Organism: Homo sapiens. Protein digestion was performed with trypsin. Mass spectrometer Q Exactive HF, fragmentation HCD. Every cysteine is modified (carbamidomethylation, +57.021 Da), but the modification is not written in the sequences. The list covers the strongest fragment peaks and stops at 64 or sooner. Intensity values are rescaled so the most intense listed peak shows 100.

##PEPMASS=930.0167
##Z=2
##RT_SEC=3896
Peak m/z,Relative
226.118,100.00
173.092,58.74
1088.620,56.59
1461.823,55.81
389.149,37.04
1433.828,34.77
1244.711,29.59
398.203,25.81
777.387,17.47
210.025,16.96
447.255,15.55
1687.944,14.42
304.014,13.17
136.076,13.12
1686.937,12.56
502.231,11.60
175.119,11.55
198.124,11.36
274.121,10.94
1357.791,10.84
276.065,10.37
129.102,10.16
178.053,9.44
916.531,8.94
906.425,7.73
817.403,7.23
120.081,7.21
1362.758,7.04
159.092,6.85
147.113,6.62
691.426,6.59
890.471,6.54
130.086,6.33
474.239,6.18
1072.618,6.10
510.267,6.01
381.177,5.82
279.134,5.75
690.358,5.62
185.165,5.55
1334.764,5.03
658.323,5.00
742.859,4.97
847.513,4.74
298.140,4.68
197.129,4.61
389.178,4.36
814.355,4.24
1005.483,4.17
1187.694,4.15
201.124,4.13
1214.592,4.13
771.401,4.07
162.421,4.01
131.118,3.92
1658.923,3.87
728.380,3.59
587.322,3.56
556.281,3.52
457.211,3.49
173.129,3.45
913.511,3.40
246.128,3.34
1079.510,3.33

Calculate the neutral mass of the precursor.
1858.019 Da [(m/z − 1.00728) × 2].

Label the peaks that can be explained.
173.092	y2 +PG
398.203	y4 +PQ
1088.620	y10
1187.694	y11 +V
1244.711	y12 +G
1357.791	y13 +L
274.121	b2 +LC
389.149	b3 +D
502.231	b4 +L
771.401	b7 +LGV
1362.758	b12
1461.823	b13 +V
1686.937	b15 +PQ
381.177	y4-NH3
246.128	a2
474.239	a4
1334.764	a12
1433.828	a13
197.129	internal VP
198.124	internal PQ-CO
226.118	internal PQ
276.065	internal CD
691.426	internal PRPQLV
1687.944	b15 isotope

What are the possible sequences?
LCDLLGVPRPQLVPQPG (confidence 99%)

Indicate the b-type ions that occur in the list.
b2, b3, b4, b7, b12, b13 and b15.

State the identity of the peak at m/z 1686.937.
The signal at m/z 1686.937 corresponds to b15, namely the first 15 residues (LCDLLGVPRPQLVPQ), charge 1+.